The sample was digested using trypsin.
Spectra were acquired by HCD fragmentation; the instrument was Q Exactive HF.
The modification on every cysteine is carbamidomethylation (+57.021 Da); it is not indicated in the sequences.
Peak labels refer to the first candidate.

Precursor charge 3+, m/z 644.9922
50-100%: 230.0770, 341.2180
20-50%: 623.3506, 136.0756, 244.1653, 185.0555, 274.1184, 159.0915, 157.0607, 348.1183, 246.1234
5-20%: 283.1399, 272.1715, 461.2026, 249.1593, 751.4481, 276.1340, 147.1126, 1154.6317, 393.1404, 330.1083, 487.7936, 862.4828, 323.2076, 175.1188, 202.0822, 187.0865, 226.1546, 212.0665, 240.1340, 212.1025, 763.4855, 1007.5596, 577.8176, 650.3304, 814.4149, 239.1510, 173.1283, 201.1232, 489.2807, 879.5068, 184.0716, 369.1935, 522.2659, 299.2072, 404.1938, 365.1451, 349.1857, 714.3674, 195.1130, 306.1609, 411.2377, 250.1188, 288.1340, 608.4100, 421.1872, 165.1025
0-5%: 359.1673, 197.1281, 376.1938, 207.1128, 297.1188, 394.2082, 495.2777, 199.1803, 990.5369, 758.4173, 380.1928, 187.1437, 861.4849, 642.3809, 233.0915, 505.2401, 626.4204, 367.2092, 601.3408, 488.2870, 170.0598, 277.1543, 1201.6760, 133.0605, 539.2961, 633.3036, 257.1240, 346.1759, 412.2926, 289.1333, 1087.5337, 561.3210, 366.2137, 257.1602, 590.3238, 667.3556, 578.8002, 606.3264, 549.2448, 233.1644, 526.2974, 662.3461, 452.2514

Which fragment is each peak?
y1 = 147.11 | y2 = 244.17 | y3 = 341.22 | y5 = 526.30 | y6 = 623.35 | y7 = 751.45 | y8 = 879.51 | y9 = 1007.56 | y10 = 1154.63 | y10++ = 577.82 | b2 = 201.12 | y2-H2O = 226.15 | y3-H2O = 323.21 | y4-NH3 = 452.25 | y6-NH3 = 606.33 | y8-NH3 = 862.48 | y9-NH3 = 990.54 | y11-NH3++ = 662.35 | a2 = 173.13 | int PGQ = 283.14 | int PGQP = 380.19 | int FQQ = 404.19 | int QKPG = 411.24 | imm(W) = 159.09

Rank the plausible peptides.
ISFMNWFQQKPGQPPK (prob. 90%)

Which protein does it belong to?
Ig kappa chain V-III region PC 2880/PC 1229 (P01654), residues 34 to 49; it is shared, with other genes numbering 5.